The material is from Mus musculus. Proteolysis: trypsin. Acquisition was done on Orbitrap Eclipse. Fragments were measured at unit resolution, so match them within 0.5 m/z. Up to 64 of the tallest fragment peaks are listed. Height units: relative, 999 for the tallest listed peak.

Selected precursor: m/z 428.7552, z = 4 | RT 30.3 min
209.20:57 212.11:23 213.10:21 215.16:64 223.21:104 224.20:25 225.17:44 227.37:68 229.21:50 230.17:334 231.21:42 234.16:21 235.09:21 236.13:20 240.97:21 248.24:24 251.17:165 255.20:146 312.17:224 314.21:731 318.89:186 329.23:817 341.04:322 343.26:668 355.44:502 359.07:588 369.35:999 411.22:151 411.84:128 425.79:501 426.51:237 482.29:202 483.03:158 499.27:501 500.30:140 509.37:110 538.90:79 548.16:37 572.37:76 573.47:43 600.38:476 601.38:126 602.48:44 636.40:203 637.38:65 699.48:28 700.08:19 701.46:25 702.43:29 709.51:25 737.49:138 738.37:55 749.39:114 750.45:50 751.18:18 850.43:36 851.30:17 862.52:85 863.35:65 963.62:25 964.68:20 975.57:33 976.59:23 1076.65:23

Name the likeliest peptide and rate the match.
(tmt)-LPC(cam)HLIIHAVGPR (confidence 99%)

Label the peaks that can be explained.
ion	m/z
y2-NH3	255.20
y3-NH3	312.17
y6^2	318.89
y3	329.23
b1	343.26
b4^2	369.35
y4-NH3	411.22
b5^2	425.79
b6^2 or y5-NH3	482.29
y5	499.27
y5+i	500.30
b7^2	538.90
a3	572.37
b3	600.38
b3+i	601.38
y6	636.40
y6+i	637.38
b4	737.49
b4+i	738.37
y7	749.39
y7+i	750.45
b5	850.43
b5+i	851.30
y8	862.52
b6	963.62
y9	975.57
y9+i	976.59
b7	1076.65

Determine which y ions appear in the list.
y3, y5, y6, y7, y8 and y9.